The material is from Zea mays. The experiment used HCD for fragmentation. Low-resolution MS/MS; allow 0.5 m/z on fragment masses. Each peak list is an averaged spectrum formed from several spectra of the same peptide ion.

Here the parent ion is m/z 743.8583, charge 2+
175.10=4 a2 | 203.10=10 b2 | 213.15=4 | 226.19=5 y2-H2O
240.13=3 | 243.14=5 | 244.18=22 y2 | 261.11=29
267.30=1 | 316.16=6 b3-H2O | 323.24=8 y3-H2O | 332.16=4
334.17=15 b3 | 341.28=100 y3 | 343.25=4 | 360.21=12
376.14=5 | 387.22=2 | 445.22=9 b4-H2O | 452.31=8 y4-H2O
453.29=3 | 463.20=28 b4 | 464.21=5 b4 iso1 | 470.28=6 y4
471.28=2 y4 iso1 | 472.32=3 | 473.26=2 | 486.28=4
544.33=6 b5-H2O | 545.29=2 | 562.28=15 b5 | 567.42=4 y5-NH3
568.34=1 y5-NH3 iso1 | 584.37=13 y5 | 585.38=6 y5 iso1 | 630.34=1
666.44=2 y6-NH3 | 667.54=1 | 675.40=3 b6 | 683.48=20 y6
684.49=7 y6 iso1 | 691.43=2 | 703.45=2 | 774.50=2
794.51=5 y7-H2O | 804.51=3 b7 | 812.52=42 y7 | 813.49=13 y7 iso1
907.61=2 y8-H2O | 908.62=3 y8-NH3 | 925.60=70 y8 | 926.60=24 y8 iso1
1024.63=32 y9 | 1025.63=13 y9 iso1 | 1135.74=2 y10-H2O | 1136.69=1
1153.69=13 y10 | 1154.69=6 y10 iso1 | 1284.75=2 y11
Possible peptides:
#1 SDMEVIEVNEPPK [99%]
Modified residues: none
Molecular formula: C63H103N15O24S
Matched intensity: 85%